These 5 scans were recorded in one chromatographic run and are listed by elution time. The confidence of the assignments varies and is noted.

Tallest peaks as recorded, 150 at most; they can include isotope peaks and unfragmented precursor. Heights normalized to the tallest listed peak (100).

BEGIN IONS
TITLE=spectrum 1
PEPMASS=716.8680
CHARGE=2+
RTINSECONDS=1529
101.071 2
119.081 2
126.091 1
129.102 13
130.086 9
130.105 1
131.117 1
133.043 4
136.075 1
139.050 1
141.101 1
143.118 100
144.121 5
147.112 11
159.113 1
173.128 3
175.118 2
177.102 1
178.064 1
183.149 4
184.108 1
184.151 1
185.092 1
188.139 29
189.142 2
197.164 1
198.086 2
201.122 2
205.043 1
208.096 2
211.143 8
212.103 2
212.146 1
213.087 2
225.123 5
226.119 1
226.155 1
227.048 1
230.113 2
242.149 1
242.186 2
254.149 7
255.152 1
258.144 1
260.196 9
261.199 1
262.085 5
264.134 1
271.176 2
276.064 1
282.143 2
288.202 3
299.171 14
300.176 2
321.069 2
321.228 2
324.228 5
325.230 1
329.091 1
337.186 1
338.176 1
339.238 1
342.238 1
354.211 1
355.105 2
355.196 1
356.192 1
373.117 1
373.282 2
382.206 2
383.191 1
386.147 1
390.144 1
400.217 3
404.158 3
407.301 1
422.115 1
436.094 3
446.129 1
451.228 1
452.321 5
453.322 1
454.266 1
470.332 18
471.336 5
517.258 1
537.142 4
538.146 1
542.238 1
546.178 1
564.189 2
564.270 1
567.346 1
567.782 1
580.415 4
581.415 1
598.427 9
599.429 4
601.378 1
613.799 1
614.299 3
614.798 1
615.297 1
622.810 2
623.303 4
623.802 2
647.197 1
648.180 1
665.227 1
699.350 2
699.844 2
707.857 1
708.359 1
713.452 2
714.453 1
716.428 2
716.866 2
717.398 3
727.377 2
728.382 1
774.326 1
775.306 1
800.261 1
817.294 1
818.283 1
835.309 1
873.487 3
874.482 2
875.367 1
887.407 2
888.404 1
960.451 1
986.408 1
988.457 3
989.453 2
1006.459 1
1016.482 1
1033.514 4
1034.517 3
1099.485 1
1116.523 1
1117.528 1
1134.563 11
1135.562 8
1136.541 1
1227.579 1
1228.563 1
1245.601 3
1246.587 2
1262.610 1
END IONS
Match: (cam)-LQTC(cam)C(cam)DKPLLK
Posterior probability: 0.75
Fragment ions:
immonium Q	101.071
y1-H2O	129.102
y1-NH3	130.086
y1-H2O isotope	130.105
immonium C(cam)	133.043
a1	143.118
a1 isotope	144.121
y1	147.112
internal PL-CO	183.149
internal PL-CO isotope	184.151
internal PL	211.143
internal QT-H2O	212.103
internal PL isotope	212.146
internal KP	226.155
internal QT	230.113
y2-H2O	242.186
y2	260.196
y2 isotope	261.199
internal TC(cam)	262.085
a2	271.176
internal C(cam)D	276.064
b2-NH3	282.143
b2	299.171
b2 isotope	300.176
internal C(cam)C(cam)	321.069
internal PLL	324.228
internal PLL isotope	325.230
internal KPL	339.238
y3	373.282
b3-H2O	382.206
b3-NH3	383.191
internal QTC(cam)	390.144
b3	400.217
internal C(cam)DK	404.158
internal TC(cam)C(cam)	422.115
internal C(cam)C(cam)D	436.094
y4-H2O	452.321
y4-H2O isotope	453.322
internal DKPL	454.266
y4	470.332
y4 isotope	471.336
y8²⁺	517.258
internal TC(cam)C(cam)D	537.142
internal TC(cam)C(cam)D isotope	538.146
b4-H2O	542.238
internal C(cam)C(cam)DK	564.189
y9²⁺	567.782
y5	598.427
y5 isotope	599.429
y10-H2O²⁺	622.810
y10-NH3²⁺	623.303
y10-NH3²⁺ isotope	623.802
prec-H2O²⁺	707.857
prec-H2O²⁺ isotope	708.359
y6	713.452
y6 isotope	714.453
prec²⁺	716.866
b6-H2O	817.294
b6-NH3	818.283
b6	835.309
y7	873.487
y7 isotope	874.482
y8-NH3	1016.482
y8	1033.514
y8 isotope	1034.517
y9-NH3	1117.528
y9	1134.563
y9 isotope	1135.562
y10-NH3	1245.601
y10	1262.610

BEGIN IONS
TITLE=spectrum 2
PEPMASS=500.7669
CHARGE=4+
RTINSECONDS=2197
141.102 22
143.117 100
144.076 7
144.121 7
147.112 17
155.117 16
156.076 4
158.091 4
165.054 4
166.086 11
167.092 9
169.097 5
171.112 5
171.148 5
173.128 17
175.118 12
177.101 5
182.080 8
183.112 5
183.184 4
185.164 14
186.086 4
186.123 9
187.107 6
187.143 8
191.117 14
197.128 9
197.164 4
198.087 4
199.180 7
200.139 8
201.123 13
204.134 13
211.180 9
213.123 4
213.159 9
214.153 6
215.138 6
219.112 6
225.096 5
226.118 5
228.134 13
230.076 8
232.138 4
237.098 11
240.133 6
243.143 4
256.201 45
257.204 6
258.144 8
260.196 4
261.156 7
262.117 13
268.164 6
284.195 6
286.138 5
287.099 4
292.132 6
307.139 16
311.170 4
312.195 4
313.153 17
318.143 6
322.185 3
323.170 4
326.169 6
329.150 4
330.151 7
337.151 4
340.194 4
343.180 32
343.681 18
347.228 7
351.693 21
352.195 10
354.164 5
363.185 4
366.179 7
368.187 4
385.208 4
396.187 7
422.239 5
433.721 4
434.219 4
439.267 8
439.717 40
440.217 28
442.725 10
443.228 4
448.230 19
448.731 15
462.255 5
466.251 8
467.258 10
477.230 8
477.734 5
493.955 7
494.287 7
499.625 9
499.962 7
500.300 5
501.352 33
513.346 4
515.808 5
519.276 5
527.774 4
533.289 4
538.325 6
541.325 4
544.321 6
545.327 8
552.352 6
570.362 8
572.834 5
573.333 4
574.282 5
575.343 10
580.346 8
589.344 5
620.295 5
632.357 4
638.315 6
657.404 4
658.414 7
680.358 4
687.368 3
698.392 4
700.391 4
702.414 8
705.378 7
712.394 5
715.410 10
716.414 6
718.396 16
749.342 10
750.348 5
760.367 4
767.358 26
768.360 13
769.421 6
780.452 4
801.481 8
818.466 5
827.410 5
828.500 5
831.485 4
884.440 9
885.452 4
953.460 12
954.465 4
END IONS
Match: (cam)-KVITAFNDDLNHLDSLK
Posterior probability: 0.40
Fragment ions:
y1	147.112
b1	186.123
y2	260.196
b2-NH3	268.164
y3	347.228
y4	462.255
y9²⁺	527.774
b5-H2O	552.352
b5	570.362
y5	575.343
y6	712.394
b14²⁺	827.410

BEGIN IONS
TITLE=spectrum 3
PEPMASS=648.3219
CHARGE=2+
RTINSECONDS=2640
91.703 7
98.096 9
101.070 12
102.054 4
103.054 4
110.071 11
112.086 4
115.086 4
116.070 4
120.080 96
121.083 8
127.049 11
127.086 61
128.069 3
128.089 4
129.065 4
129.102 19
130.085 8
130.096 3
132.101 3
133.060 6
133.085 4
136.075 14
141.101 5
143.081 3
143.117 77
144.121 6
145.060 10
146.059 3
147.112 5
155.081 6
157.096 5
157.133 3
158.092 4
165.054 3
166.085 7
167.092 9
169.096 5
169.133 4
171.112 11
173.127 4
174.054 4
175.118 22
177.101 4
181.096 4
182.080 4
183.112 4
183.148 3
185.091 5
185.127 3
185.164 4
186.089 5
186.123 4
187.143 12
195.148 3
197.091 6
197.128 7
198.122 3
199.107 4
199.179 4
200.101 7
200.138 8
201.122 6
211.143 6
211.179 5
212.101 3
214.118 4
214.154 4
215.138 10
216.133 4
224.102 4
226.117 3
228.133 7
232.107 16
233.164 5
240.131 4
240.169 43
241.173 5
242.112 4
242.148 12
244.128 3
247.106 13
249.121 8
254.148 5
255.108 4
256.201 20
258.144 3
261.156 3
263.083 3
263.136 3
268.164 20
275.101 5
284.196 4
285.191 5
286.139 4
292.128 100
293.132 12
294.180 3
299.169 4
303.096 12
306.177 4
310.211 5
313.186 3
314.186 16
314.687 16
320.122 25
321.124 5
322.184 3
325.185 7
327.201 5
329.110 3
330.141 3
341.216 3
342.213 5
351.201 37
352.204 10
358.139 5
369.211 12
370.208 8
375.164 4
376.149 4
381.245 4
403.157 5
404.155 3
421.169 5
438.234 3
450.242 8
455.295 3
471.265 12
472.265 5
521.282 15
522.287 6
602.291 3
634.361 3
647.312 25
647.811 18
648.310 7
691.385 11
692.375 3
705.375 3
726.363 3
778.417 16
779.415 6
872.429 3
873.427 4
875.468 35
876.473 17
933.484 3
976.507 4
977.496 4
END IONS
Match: (cam)-DFTPSGIAGAFR
Posterior probability: 0.50
Alternative assignments: D(cam)FTPSGIAGAFR [0.10]
Localization is not certain.
Fragment ions (best match):
immonium R-NH3	112.086
immonium F	120.080
immonium F isotope	121.083
a1	145.060
y1-NH3	158.092
y1	175.118
internal AGA	200.101
internal PSG-H2O	224.102
internal SGI-H2O	240.131
internal PSG	242.112
internal GIA	242.148
internal SGI	258.144
internal TPS	286.139
a2	292.128
a2 isotope	293.132
internal GIAG	299.169
internal IAGA	313.186
b2	320.122
b2 isotope	321.124
y2	322.184
b3-H2O	403.157
b3	421.169
y9²⁺	438.234
y4	450.242
y5	521.282
y5 isotope	522.287
y6	634.361
y7	691.385
y8	778.417
y8 isotope	779.415
y9	875.468
y9 isotope	876.473
y10	976.507

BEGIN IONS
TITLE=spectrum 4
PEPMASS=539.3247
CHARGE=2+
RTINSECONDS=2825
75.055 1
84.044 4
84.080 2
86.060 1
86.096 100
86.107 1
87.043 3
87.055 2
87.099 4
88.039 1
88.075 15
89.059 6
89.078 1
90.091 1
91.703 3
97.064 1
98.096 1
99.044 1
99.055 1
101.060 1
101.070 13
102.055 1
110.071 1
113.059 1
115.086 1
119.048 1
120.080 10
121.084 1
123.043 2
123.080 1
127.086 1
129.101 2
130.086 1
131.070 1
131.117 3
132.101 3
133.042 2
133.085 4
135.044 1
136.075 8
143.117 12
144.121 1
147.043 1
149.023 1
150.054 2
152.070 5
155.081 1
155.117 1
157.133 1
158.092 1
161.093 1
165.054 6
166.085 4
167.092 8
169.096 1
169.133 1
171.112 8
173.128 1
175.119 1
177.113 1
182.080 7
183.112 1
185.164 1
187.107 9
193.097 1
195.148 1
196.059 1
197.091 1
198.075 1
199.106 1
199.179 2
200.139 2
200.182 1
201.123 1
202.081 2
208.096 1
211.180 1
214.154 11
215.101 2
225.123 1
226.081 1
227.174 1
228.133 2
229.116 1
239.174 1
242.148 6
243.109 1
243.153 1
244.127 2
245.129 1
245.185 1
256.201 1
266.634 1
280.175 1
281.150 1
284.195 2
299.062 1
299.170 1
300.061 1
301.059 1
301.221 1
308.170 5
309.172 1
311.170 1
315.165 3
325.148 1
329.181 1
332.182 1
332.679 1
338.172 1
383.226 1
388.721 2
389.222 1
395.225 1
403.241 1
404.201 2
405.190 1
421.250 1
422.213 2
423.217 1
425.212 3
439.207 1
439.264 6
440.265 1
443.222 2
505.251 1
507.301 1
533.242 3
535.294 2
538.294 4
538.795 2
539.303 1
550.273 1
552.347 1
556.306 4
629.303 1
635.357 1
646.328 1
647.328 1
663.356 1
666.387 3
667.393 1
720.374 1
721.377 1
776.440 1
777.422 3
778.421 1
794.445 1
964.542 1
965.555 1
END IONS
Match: no peptide assigned

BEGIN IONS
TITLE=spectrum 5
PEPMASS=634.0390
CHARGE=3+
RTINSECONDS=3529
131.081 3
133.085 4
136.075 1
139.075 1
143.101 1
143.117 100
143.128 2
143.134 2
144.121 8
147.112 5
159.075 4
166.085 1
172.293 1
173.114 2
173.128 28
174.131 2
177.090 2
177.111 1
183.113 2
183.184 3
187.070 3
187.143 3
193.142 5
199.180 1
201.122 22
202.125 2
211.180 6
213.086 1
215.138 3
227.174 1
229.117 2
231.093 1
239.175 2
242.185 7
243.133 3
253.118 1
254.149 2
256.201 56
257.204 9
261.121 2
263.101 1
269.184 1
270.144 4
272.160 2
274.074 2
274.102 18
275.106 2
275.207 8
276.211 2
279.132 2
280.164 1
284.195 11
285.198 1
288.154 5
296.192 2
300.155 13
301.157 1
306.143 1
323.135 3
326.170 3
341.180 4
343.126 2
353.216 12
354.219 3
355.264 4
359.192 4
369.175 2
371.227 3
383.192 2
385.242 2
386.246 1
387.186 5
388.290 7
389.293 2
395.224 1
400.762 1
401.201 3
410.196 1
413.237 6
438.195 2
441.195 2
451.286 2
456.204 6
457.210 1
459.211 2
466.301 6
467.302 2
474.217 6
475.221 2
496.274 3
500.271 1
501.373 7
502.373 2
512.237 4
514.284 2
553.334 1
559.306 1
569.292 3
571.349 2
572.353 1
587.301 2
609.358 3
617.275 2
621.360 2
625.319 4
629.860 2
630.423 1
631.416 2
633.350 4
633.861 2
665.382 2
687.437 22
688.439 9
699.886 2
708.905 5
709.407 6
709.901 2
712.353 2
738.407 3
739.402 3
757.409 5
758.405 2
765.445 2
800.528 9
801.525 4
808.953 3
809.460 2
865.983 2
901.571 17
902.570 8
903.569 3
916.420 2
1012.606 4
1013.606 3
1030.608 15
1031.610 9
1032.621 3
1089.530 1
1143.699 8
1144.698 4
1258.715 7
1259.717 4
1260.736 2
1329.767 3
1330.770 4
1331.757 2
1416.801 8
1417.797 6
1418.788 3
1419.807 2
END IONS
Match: (cam)-ILSISADIETIGEILKK
Posterior probability: 0.70
Fragment ions:
internal SA-CO	131.081
a1	143.117
a1 isotope	144.121
y1	147.112
internal SA	159.075
internal LS-CO	173.128
internal LS-CO isotope	174.131
internal LS-H2O	183.113
internal AD	187.070
internal TI-CO	187.143
internal IL-CO	199.180
internal LS	201.122
internal LS isotope	202.125
internal TI	215.138
internal IL	227.174
internal DI	229.117
internal LK	242.185
internal IE	243.133
internal ISA-H2O	254.149
a2	256.201
a2 isotope	257.204
internal SIS-H2O	270.144
internal ISA	272.160
internal SAD	274.102
internal SAD isotope	275.106
y2	275.207
y2 isotope	276.211
b2	284.195
b2 isotope	285.198
internal SIS	288.154
internal ADI	300.155
internal ADI isotope	301.157
b3-H2O	353.216
b3-H2O isotope	354.219
internal SISA	359.192
b3	371.227
internal ISAD	387.186
y3	388.290
y3 isotope	389.293
y7²⁺	400.762
internal ETIG	401.201
internal IGEI	413.237
y8²⁺	451.286
b4-H2O	466.301
b4-H2O isotope	467.302
y4	501.373
y4 isotope	502.373
b5-H2O	553.334
b5	571.349
y11-NH3²⁺	621.360
y11²⁺	629.860
y5	630.423
y12²⁺	665.382
y6	687.437
y6 isotope	688.439
y13-H2O²⁺	699.886
y13²⁺	708.905
y13²⁺ isotope	709.407
b7-H2O	739.402
b7	757.409
y14²⁺	765.445
y7	800.528
y7 isotope	801.525
y15²⁺	808.953
y15²⁺ isotope	809.460
y8	901.571
y8 isotope	902.570
y8 2nd isotope	903.569
y9-H2O	1012.606
y9-H2O isotope	1013.606
y9	1030.608
y9 isotope	1031.610
y9 2nd isotope	1032.621
y10	1143.699
y10 isotope	1144.698
y11	1258.715
y11 isotope	1259.717
y12	1329.767
y12 isotope	1330.770
y13	1416.801
y13 isotope	1417.797

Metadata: Runs compare knockout and wild-type samples across two acquisition batches. The later batch pairs liver and lung samples from individual knockout and wild-type animals; the earlier batch splits samples into H and L groups. The digesting enzyme was trypsin. Fragmentation technique: HCD.